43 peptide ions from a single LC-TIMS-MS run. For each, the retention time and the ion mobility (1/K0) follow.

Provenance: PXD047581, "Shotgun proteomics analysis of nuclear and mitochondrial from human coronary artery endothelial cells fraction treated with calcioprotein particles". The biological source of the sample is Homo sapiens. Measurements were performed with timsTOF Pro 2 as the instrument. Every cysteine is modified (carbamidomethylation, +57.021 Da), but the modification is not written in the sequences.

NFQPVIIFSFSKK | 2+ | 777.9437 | 41.7 min | 1.096
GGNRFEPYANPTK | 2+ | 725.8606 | 12.0 min | 0.979
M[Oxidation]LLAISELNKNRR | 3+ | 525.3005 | 32.8 min | 0.818
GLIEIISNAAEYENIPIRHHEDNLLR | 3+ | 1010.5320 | 45.1 min | 1.085
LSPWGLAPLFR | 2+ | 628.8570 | 48.7 min | 0.914
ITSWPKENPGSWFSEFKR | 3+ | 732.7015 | 36.8 min | 0.983
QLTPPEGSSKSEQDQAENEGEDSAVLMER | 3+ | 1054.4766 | 23.8 min | 1.038
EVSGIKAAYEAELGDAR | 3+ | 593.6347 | 24.7 min | 0.840
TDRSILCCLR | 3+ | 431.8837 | 19.6 min | 0.749
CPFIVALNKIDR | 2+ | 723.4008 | 32.3 min | 1.025
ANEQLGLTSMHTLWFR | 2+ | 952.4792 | 41.7 min | 1.188
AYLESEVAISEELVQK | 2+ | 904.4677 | 40.4 min | 1.125
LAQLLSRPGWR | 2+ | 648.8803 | 23.4 min | 0.975
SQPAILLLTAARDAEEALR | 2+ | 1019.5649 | 50.7 min | 1.317
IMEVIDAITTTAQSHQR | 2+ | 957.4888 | 35.5 min | 1.225
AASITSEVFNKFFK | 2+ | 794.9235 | 41.5 min | 1.112
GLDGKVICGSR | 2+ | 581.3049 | 11.0 min | 0.934
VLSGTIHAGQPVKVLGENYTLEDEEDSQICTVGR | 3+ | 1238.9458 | 35.2 min | 1.153
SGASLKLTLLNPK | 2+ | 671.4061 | 28.0 min | 1.010
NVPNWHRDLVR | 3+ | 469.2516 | 14.4 min | 0.739
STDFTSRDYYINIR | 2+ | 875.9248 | 27.8 min | 1.136
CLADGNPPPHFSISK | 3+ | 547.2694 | 21.3 min | 0.859
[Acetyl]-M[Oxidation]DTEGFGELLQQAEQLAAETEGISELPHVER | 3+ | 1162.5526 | 54.4 min | 1.321
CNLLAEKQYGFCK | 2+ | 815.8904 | 21.1 min | 1.065
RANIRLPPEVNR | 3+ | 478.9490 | 14.0 min | 0.743
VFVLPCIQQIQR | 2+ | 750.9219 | 41.4 min | 1.010
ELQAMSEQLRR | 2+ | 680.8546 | 14.6 min | 0.985
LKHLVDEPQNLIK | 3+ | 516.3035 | 19.7 min | 0.837
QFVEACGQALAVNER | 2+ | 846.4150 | 24.2 min | 1.071
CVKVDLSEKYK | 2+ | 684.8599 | 11.8 min | 0.993
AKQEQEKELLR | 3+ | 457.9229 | 7.8 min | 0.733
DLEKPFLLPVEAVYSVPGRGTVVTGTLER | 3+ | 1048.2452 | 48.3 min | 1.108
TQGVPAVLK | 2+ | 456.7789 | 17.4 min | 0.787
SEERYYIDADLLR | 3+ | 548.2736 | 31.4 min | 0.811
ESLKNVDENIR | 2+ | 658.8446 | 12.3 min | 0.951
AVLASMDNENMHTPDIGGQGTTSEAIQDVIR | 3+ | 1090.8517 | 40.6 min | 1.125
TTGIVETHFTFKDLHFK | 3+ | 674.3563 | 32.0 min | 0.915
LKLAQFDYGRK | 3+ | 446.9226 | 17.3 min | 0.745
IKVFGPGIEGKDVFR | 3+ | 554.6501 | 27.5 min | 0.807
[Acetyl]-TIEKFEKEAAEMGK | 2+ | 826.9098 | 24.9 min | 1.077
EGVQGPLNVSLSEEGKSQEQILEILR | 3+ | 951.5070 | 46.7 min | 1.081
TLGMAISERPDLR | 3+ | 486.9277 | 24.3 min | 0.795
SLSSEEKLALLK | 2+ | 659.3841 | 22.9 min | 1.026